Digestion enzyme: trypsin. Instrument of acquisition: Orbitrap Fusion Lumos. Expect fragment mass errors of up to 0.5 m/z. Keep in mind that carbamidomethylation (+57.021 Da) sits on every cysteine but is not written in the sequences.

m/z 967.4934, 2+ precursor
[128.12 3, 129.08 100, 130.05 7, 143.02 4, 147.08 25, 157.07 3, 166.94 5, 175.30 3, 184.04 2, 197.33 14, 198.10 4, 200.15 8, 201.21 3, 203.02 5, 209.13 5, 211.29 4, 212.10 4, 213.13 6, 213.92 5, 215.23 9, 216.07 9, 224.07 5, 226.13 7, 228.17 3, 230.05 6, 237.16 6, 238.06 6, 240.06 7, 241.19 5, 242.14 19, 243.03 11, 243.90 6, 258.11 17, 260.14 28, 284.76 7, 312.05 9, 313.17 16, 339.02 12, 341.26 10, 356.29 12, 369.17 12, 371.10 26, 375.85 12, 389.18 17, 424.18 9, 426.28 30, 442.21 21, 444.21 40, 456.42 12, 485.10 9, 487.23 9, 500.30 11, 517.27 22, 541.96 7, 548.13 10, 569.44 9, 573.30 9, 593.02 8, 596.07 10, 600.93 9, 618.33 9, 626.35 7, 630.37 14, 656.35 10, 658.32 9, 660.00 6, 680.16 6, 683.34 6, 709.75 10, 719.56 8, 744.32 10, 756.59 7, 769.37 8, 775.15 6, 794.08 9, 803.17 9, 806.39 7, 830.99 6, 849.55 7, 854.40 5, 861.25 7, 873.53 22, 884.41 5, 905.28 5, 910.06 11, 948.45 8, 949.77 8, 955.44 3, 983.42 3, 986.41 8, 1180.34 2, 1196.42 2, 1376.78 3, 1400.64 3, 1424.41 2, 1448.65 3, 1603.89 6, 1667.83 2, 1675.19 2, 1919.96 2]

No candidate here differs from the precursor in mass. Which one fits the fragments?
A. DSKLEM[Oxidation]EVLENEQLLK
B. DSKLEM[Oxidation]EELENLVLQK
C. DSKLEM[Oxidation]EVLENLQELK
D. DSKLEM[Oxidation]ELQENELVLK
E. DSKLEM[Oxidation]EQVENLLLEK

The answer is C, DSKLEM[Oxidation]EVLENLQELK.

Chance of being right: 0.99
Annotation:
ion	m/z
y1-H2O	129.08
y1	147.08
b2	203.02
y2-H2O	242.14
y2	260.14
b3-H2O	313.17
y3-H2O	371.10
y3	389.18
b4-H2O	426.28
b4	444.21
y4-NH3	500.30
y4	517.27
b5	573.30
y5	630.37
y6	744.32
y7	873.53
y15^2+	910.06
b8	948.45
y8	986.41
b12-NH3	1400.64
y13	1603.89